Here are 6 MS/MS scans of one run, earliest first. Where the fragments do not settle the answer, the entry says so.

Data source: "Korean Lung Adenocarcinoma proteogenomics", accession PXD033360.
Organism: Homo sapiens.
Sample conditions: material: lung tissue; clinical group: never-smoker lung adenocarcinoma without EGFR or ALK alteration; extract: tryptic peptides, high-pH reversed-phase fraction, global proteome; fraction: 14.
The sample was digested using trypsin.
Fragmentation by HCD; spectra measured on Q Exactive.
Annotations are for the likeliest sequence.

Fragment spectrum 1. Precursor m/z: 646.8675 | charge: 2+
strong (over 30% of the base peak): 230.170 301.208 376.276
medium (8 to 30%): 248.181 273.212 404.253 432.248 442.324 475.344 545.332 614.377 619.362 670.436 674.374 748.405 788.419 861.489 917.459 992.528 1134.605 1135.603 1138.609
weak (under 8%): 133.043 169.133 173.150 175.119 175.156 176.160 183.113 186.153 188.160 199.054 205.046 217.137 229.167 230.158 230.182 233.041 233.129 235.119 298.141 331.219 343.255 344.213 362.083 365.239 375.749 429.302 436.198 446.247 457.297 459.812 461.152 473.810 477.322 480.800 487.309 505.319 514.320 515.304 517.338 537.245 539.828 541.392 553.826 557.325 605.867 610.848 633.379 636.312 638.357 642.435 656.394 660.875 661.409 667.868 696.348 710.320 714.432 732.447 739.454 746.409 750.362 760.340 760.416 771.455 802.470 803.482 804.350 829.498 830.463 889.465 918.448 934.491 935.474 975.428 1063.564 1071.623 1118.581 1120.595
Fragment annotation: 376.276 y1 +K(tmt), 505.319 y2 +E, 619.362 y3 +N, 748.405 y4 +E, 861.489 y5 +L, 992.528 y6 +M, 301.208 b1 +(tmt)-A, 432.248 b2 +M, 545.332 b3 +L, 674.374 b4 +E, 788.419 b5 +N, 917.459 b6 +E, 487.309 y2-H2O, 273.212 a1, 404.253 a2, 517.338 a3, 889.465 a6, 638.357 p-NH3^2, 230.170 intact tag
Shortlist:
1) (tmt)-AMLENEK(tmt), firm, 99%
Monoisotopic mass: 1291.7212 Da
Explained intensity: 49%
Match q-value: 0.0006
From protein: Moesin (MSN, P26038)
Measured neutral mass: 1291.720 Da
Stretches of unproven order: none

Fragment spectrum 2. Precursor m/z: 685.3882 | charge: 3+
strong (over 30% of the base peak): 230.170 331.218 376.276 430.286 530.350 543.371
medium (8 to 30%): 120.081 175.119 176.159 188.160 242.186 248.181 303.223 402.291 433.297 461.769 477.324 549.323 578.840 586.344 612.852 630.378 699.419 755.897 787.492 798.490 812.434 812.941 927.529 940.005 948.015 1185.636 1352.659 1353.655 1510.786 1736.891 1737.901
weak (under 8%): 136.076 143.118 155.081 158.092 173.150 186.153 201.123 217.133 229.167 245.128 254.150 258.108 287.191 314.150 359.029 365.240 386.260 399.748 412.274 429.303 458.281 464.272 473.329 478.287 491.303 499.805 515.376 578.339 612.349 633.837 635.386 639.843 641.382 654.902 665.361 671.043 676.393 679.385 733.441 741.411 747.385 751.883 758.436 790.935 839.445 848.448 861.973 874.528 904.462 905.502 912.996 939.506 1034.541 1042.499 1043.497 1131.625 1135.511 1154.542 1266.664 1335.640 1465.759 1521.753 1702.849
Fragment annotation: 376.276 y1 +K(tmt), 491.303 y2 +D, 461.769 y5^2 +FQR, 1266.664 y8 +SQE, 633.837 y8^2, 1510.786 y10 +PF, 755.897 y10^2, 812.434 y11^2 +L, 861.973 y12^2 +V, 331.218 b1 +(tmt)-T, 430.286 b2 +V, 543.371 b3 +L, 787.492 b5 +PF, 874.528 b6 +S, 1131.625 b8 +QE, 839.445 b12^2, 630.378 y3-NH3, 758.436 y4-NH3, 905.502 y5-NH3, 1034.541 y6-NH3, 747.385 y10-NH3^2, 412.274 b2-H2O, 303.223 a1, 402.291 a2, 515.376 a3, 679.385 p-NH3^3, 217.133 int. PF-CO, 245.128 int. PF, 258.108 int. QE, 120.081 Imm-F, 230.170 intact tag, 812.941 y11^2 isotope
Shortlist:
1) (tmt)-TVLPFSQEFQRDK(tmt) with an M+1 precursor, firm, 99%
Monoisotopic mass: 2052.1410 Da
Explained intensity: 53%
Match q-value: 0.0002
From protein: Cytoplasmic FMR1-interacting protein 1 (CYFIP1, Q7L576)
Measured neutral mass: 2053.143 Da (M+1 peak)
Stretches of unproven order: P4-F5, Q7-E8, F9-R11

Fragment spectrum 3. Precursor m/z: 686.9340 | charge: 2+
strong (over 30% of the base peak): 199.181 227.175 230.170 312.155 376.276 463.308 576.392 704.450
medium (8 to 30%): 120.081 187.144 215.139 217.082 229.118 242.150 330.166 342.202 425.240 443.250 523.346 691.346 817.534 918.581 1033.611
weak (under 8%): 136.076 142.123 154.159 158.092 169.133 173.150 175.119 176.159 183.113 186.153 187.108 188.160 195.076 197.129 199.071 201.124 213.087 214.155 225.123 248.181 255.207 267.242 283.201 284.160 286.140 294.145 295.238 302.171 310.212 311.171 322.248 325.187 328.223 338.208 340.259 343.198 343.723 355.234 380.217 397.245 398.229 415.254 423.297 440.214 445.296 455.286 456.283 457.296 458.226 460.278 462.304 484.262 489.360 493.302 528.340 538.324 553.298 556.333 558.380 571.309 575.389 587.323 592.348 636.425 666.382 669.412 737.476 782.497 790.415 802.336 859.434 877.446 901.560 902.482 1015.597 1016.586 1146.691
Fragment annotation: 376.276 y1 +K(tmt), 463.308 y2 +S, 576.392 y3 +L, 704.450 y4 +Q, 817.534 y5 +L, 918.581 y6 +T, 1033.611 y7 +D, 1146.691 y8 +L, 227.175 b2 +LL, 340.259 b3 +L, 455.286 b4 +D, 556.333 b5 +T, 669.412 b6 +L, 445.296 y2-H2O, 558.380 y3-H2O, 901.560 y6-NH3, 1015.597 y7-H2O, 1016.586 y7-NH3, 322.248 b3-H2O, 538.324 b5-H2O, 199.181 a2, 528.340 a5, 183.113 int. LS-H2O, 187.144 int. TL-CO, 197.129 int. TL-H2O, 199.071 int. DT-H2O, 201.124 int. LS, 214.155 int. LQ-CO, 215.139 int. TL, 217.082 int. DT, 229.118 int. LD, 242.150 int. LQ, 312.155 int. LDT-H2O, 325.187 int. TLQ-H2O, 330.166 int. LDT, 342.202 int. LLD, 343.198 int. TLQ, 355.234 int. LQL, 443.250 int. LLDT, 456.283 int. TLQL, 458.226 int. DTLQ, 230.170 intact tag
Shortlist:
1) LLLDTLQLSK(tmt), firm, 99%
Monoisotopic mass: 1371.8540 Da
Explained intensity: 76%
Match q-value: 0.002
From protein: Phosphatidylinositol 3,4,5-trisphosphate 5-phosphatase 2 (INPPL1, O15357)
Measured neutral mass: 1371.853 Da
Stretches of unproven order: none

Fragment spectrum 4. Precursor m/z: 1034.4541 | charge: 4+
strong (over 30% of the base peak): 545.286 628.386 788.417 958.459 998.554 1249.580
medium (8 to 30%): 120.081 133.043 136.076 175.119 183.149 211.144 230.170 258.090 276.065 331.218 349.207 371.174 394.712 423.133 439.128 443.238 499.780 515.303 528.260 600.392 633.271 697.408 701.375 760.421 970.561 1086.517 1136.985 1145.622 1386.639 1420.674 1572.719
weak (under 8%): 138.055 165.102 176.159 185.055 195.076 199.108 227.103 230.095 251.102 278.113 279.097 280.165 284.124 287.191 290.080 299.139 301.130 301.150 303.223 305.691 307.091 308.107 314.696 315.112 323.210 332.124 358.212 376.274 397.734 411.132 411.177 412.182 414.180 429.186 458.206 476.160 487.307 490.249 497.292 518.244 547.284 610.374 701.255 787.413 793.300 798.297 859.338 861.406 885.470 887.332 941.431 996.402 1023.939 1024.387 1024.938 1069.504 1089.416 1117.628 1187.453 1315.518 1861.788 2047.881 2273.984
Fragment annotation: 175.119 y1 +R, 545.286 y4 +PC(cam)L, 701.375 y6 +GV, 861.406 y7 +C(cam), 958.459 y8 +P, 1086.517 y9 +Q, 1249.580 y10 +Y, 1386.639 y11 +H, 1572.719 y12 +W, 1861.788 y14 +C(cam)E, 1023.939 y16^2 +GQ, 1136.985 y18^2 +PE, 331.218 b1 +(tmt)-T, 515.303 b3 +PS, 628.386 b4 +I, 788.417 b5 +C(cam), 885.470 b6 +P, 998.554 b7 +L, 1145.622 b8 +F, 1420.674 b10 +C(cam)D, 528.260 y4-NH3, 941.431 y8-NH3, 497.292 b3-H2O, 610.374 b4-H2O, 303.223 a1, 487.307 a3, 600.392 a4, 760.421 a5, 970.561 a7, 1117.628 a8, 183.149 int. PL-CO, 199.108 int. PE-CO, 211.144 int. PL, 227.103 int. PE, 230.095 int. C(cam)P-CO, 251.102 int. DY-CO, 258.090 int. C(cam)P, 276.065 int. C(cam)D, 279.097 int. DY, 284.124 int. PEG, 290.080 int. C(cam)E, 301.130 int. HY, 308.107 int. FC(cam), 315.112 int. PC(cam)G, 358.212 int. PLF, 371.174 int. IC(cam)P, 412.182 int. PEGQ, 414.180 int. PC(cam)GV, 423.133 int. FC(cam)D, 429.186 int. HYQ, 439.128 int. C(cam)DY, 458.206 int. PSIC(cam), 476.160 int. C(cam)EW, 518.244 int. C(cam)PLF, 633.271 int. PLFC(cam)D, 701.255 int. PEGQC(cam)E, 120.081 Imm-F, 133.043 Imm-C(cam), 136.076 Imm-Y, 230.170 intact tag
Shortlist:
1) (tmt)-TPSIC(cam)PLFC(cam)DYYN(deam)PEGQC(cam)EWHYQPC(cam)GVPC(cam)LR with an M+1 precursor, fair, 75%
2) (tmt)-TPSIC(cam)PLFC(cam)DYYNPEGQC(cam)EWHYQPC(cam)GVPC(cam)LR with an M+2 precursor, speculative, 10%
From protein: Mucin-5AC (MUC5AC, P98088)
Measured neutral mass: 4133.787 Da (M+1 peak)

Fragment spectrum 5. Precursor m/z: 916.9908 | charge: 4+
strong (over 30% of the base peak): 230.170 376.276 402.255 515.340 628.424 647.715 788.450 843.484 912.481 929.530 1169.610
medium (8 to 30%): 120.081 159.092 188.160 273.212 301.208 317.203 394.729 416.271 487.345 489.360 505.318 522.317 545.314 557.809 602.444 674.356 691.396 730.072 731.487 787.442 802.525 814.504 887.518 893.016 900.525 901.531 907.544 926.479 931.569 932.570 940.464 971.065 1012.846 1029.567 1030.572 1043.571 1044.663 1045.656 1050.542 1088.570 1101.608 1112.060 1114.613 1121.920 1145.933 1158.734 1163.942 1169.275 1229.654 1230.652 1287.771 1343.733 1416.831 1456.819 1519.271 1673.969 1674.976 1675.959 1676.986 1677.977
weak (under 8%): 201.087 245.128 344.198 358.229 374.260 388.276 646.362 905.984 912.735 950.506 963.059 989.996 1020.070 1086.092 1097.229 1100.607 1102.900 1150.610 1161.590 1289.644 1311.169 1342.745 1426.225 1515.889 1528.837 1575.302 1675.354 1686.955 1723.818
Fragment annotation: 376.276 y1 +K(tmt), 505.318 y2 +E, 691.396 y3 +W, 788.450 y4 +P, 394.729 y4^2, 887.518 y5 +V, 522.317 y6^2 +R, 843.484 y12^2, 893.016 y13^2 +V, 971.065 y14^2 +R, 647.715 y14^3, 912.481 y21^3, 1012.846 y23^3 +WD, 1575.302 y24^2 +L, 1050.542 y24^3, 1121.920 y26^3 +TI, 301.208 b1 +(tmt)-A, 402.255 b2 +T, 515.340 b3 +I, 628.424 b4 +L, 814.504 b5 +W, 929.530 b6 +D, 1043.571 b7 +N, 1114.613 b8 +A, 1723.818 b13, 940.464 b14^2 +R, 989.996 b15^2 +V, 1112.060 b17^2 +PF, 1161.590 b18^2 +V, 1311.169 b21^2 +VAE, 926.479 b22^3 +R, 1020.070 y15-NH3^2, 273.212 a1, 374.260 a2, 487.345 a3, 901.531 a6, 201.087 int. AE, 245.128 int. PF, 344.198 int. VPF, 120.081 Imm-F, 159.092 Imm-W, 230.170 intact tag
Shortlist:
1) (tmt)-ATILWDNAFSEMDRVPFVVAERVPWEK(tmt) with an M+1 precursor, firm, 99%
Monoisotopic mass: 3662.9325 Da
Explained intensity: 56%
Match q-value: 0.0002
From protein: Signal transducer and activator of transcription 6 (STAT6, P42226)
Measured neutral mass: 3663.934 Da (M+1 peak)
Stretches of unproven order: F9-D13, P16-F17, V19-E21

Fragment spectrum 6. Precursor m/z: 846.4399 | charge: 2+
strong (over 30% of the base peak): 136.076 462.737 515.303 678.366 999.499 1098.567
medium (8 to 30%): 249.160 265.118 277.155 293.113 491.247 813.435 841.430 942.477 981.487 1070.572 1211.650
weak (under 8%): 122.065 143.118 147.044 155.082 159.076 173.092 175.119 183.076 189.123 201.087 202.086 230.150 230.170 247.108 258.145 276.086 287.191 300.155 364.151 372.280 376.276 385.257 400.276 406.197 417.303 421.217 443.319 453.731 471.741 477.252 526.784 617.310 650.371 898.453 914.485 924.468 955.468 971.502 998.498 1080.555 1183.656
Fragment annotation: 189.123 y2 +AV, 287.191 b1 +(tmt)-G, 400.276 b2 +L, 515.303 b3 +D, 678.366 b4 +Y, 841.430 b5 +Y, 942.477 b6 +T, 999.499 b7 +G, 1098.567 b8 +V, 1211.650 b9 +I, 300.155 y3-H2O, 924.468 b6-H2O, 981.487 b7-H2O, 1080.555 b8-H2O, 372.280 a2, 650.371 a4, 813.435 a5, 914.485 a6, 971.502 a7, 1070.572 a8, 1183.656 a9, 159.076 int. TG, 173.092 int. EA-CO, 183.076 int. EA-H2O, 201.087 int. EA, 247.108 int. YT-H2O, 249.160 int. IY-CO, 258.145 int. TGV, 265.118 int. YT, 277.155 int. IY, 293.113 int. YE, 364.151 int. YEA, 406.197 int. IYE, 136.076 Imm-Y, 230.170 intact tag
Shortlist:
1) (tmt)-GLDYYTGVIYEAV, firm, 99%
Monoisotopic mass: 1690.8657 Da
Explained intensity: 84%
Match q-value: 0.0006
Measured neutral mass: 1690.865 Da
Peptide ends: one end was not made by the enzyme
Stretches of unproven order: Y10-E11, A12-V13